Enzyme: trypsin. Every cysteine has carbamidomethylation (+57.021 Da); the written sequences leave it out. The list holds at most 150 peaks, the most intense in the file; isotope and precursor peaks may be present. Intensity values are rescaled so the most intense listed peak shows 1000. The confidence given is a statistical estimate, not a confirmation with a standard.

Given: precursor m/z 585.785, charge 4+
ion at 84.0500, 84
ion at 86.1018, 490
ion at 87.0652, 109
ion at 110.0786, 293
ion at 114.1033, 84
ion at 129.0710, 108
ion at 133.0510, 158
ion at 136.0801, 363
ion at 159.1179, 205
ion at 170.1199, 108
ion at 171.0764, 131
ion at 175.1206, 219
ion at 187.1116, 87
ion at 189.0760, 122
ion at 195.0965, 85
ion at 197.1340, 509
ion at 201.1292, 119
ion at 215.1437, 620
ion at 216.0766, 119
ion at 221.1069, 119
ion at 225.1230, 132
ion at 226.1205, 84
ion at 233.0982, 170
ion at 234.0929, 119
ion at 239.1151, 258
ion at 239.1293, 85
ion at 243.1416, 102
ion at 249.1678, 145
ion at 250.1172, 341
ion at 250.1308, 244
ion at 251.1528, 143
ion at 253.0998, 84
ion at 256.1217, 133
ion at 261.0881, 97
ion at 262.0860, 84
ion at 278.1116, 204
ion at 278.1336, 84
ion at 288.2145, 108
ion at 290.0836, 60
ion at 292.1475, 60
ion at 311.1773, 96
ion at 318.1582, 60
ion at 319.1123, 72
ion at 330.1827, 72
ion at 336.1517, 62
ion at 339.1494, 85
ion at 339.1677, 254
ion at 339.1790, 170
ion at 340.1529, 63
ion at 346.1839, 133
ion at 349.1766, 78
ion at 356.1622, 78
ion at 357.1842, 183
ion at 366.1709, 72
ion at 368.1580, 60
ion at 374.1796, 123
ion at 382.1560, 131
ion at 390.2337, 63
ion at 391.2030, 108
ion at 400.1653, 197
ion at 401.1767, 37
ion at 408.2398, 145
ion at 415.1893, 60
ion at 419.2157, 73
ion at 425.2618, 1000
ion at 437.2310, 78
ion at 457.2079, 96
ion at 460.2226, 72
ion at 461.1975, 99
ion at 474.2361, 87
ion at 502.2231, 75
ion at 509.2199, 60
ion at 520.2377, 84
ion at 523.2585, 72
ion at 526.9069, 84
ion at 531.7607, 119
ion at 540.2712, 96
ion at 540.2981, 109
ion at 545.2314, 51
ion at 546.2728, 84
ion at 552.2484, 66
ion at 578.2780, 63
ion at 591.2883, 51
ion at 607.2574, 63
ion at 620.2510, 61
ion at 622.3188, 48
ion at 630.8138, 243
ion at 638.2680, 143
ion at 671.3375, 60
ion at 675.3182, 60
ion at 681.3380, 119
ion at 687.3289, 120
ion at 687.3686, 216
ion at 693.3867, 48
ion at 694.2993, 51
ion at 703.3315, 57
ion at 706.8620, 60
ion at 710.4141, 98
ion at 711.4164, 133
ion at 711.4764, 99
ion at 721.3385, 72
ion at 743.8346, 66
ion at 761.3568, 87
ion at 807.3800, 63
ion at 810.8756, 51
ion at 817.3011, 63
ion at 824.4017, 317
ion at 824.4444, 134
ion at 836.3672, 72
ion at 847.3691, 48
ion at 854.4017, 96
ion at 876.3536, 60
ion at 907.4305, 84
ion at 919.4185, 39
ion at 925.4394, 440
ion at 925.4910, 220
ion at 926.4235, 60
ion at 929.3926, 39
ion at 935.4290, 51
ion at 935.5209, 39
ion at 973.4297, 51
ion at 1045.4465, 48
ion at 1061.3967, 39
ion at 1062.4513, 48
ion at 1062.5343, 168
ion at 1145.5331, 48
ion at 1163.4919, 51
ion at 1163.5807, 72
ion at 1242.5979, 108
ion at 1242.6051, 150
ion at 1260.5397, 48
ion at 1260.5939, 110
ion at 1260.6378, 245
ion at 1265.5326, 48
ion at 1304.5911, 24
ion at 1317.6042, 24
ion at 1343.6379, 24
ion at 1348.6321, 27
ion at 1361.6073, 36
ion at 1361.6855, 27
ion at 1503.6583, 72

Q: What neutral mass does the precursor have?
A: 2339.111 Da, which is the difference m/z − 1.00728 multiplied by 4.

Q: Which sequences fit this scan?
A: EINYLSVCTPTHTHFDHIR (99%)

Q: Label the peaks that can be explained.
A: {"175.1206": "y1", "215.1437": "a2", "225.1230": "b2-H2O", "243.1416": "b2", "288.2145": "y2", "339.1677": "b3-H2O", "357.1842": "b3", "391.2030": "internal INY", "400.1653": "internal HFD", "408.2398": "y3-NH3", "425.2618": "y3", "460.2226": "internal LSVC", "502.2231": "b4-H2O", "520.2377": "b4", "523.2585": "y4-NH3", "531.7607": "y8²⁺", "540.2981": "y4", "622.3188": "y10-NH3²⁺", "630.8138": "y10²⁺", "681.3380": "y11²⁺", "687.3686": "y5", "703.3315": "b6-NH3", "721.3385": "internal PTHTHF", "761.3568": "y12²⁺", "807.3800": "y6-NH3", "810.8756": "y13²⁺", "824.4017": "y6", "854.4017": "y14²⁺", "907.4305": "y7-H2O", "925.4394": "y7", "1062.5343": "y8", "1145.5331": "y9-H2O", "1163.5807": "y9", "1242.6051": "y10-H2O", "1260.5939": "b11-H2O", "1260.6378": "y10", "1343.6379": "y11-H2O", "1361.6855": "y11", "1503.6583": "y12-H2O"}

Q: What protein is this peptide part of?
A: Oxidoreductase (AM496_06840, A0ABD4B4F4, Helicobacter pylori), residues 69 to 87 (not unique: other genes encoding it, 32).